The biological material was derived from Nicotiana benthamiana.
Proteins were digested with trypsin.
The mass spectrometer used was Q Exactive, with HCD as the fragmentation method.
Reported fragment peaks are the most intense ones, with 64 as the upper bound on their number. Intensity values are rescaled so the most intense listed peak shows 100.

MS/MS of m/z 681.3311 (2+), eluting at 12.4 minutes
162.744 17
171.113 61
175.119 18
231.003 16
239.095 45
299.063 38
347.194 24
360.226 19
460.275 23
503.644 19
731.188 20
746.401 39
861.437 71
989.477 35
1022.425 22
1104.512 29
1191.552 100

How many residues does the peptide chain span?
Residue count: 13.

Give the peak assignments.
y3 = 347.194; y4 = 460.275; y7 = 746.401; y8 = 861.437; y9 = 989.477; y10 = 1104.512; y11 = 1191.552; b2 = 171.113

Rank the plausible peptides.
AVSDQDGQTLAEK [very high, 99%]

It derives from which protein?
Ras-related protein Rab2BV-like (LOC104242466, A0A1U7XUY9, Nicotiana sylvestris), residues 134 to 146; it is shared, with other genes numbering 2.

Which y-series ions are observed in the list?
y3, y4, y7, y8, y9, y10 and y11.

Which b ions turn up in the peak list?
b2.